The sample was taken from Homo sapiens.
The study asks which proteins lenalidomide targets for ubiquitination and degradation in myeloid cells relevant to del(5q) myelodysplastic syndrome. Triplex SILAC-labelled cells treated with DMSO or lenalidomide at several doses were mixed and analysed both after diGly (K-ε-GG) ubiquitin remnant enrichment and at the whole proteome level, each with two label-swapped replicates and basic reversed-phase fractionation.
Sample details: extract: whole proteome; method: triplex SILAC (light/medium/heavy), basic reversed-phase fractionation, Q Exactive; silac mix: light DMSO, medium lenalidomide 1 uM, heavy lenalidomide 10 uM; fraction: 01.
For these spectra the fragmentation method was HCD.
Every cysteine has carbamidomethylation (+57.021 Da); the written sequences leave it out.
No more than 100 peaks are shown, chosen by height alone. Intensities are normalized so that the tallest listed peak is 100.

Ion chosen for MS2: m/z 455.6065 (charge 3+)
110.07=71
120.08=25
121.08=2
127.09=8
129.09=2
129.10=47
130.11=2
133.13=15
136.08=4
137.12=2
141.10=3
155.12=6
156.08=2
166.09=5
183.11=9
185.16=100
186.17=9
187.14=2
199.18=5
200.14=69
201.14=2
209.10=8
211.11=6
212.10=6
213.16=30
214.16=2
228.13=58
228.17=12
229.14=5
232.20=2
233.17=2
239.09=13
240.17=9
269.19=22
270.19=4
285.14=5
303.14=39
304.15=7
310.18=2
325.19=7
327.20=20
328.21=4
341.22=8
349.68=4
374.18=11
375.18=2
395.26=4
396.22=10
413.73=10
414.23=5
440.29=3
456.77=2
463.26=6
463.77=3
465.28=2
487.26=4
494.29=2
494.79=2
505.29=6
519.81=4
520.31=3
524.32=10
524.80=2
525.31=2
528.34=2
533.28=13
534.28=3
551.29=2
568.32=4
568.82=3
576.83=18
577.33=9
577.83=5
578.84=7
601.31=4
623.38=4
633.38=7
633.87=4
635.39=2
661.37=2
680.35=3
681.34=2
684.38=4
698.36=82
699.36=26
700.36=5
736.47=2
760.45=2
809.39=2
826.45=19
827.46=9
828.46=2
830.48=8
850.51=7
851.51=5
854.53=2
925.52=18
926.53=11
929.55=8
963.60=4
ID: VLNIVKPNIAHF
Probability: 0.99
Formula: C65H105N17O15
Calculated monoisotopic mass: 1363.7976 Da
Backbone bonds with an ion: 11 of 11
Protein match: Phosphatidate cytidylyltransferase, mitochondrial (TAMM41, Q96BW9)
Position in protein: 201-212
Species: Homo sapiens
Precursor neutral mass: 1363.798 Da
Marked peaks: 110.07: H immonium, 120.08: F immonium, 121.08: F immonium+i, 166.09: y1, 185.16: a2, 186.17: a2+i, 200.14: internal-LN-28, 201.14: internal-LN-28+i, 209.10: internal-AH, 212.10: internal-PN, 213.16: b2, 214.16: b2+i, 228.13: internal-LN, 228.17: internal-VK, 229.14: internal-LN+i, 285.14: y2-18, 303.14: y2, 304.15: y2+i, 310.18: b3-17, 325.19: internal-PNI, 327.20: b3, 328.21: b3+i, 341.22: internal-LNI, 349.68: y6^2, 374.18: y3, 375.18: y3+i, 396.22: internal-PNIA, 413.73: y7^2, 414.23: y7^2+i, 440.29: b4, 463.26: y8^2, 463.77: y8^2+i, 487.26: y4, 519.81: y9^2, 520.31: y9^2+i, 533.28: internal-PNIAH, 534.28: internal-PNIAH+i, 568.32: y10-17^2, 568.82: y10-17^2+i, 576.83: y10^2, 577.33: y10^2+i, 577.83: y10^2+2i, 601.31: y5, 633.38: y11^2, 698.36: y6, 699.36: y6+i, 700.36: y6+2i, 826.45: y7, 827.46: y7+i, 828.46: y7+2i, 925.52: y8, 926.53: y8+i